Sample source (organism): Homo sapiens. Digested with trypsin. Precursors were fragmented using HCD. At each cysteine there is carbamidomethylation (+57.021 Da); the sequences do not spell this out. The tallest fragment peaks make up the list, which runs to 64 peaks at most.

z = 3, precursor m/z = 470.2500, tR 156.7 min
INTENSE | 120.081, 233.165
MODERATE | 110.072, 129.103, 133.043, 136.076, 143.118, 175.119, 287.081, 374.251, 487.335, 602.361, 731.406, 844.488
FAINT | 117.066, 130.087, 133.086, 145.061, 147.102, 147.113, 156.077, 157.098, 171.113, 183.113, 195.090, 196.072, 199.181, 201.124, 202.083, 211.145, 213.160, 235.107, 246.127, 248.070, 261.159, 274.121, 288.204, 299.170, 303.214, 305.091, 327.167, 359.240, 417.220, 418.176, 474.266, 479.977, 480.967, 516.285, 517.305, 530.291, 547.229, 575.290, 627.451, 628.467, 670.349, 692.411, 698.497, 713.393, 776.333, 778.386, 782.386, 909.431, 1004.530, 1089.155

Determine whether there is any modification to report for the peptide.
No reportable modification.

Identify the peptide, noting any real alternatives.
FLGSCLEDLARK
Estimated probability: 90%

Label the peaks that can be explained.
ion	m/z
internal-GS-CO	117.066
immonium F	120.081
y1-H2O	129.103
y1-NH3	130.087
immonium C(cam)	133.043
internal-LG-CO	143.118
internal-GS	145.061
y1	147.113
internal-LG	171.113
a2	233.165
internal-CL-CO	246.127
internal-SC	248.070
b2	261.159
internal-CL	274.121
internal-GSC-H2O	287.081
y2	303.214
internal-GSC	305.091
y3	374.251
internal-LGSC	418.176
y4	487.335
b5-H2O	547.229
y5	602.361
y6-H2O	713.393
y6	731.406
y7	844.488

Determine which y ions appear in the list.
y1, y2, y3, y4, y5, y6 and y7.

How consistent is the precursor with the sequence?
m/z (calc) = 470.2466; error = +7.2 ppm.